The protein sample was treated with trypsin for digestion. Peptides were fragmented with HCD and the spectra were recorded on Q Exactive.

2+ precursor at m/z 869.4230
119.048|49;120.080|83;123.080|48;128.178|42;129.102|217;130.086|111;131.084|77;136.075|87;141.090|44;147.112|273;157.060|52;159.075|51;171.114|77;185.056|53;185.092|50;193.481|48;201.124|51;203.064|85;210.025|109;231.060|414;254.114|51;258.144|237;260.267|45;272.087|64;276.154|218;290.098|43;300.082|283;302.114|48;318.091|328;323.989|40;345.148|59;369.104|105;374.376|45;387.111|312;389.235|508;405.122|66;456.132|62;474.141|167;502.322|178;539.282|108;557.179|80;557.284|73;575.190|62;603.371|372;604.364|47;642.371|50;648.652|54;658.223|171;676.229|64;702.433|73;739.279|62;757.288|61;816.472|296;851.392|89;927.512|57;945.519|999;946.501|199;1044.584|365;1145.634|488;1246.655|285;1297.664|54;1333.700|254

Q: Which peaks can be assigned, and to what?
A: 147.112 (y1), 276.154 (y2), 389.235 (y3), 502.322 (y4), 603.371 (y5), 702.433 (y6), 816.472 (y7), 945.519 (y8), 1044.584 (y9), 1145.634 (y10), 1333.700 (y12), 231.060 (b2), 318.091 (b3), 405.122 (b4), 129.102 (y1-H2O), 130.086 (y1-NH3), 258.144 (y2-H2O), 927.512 (y8-H2O), 300.082 (b3-H2O), 387.111 (b4-H2O), 474.141 (b5-H2O), 575.190 (b6-H2O), 676.229 (b7-H2O), 203.064 (a2), 290.098 (a3)

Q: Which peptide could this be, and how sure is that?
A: DDSSSTTVENVTIIEK
Reliability: confident
Could also be: none found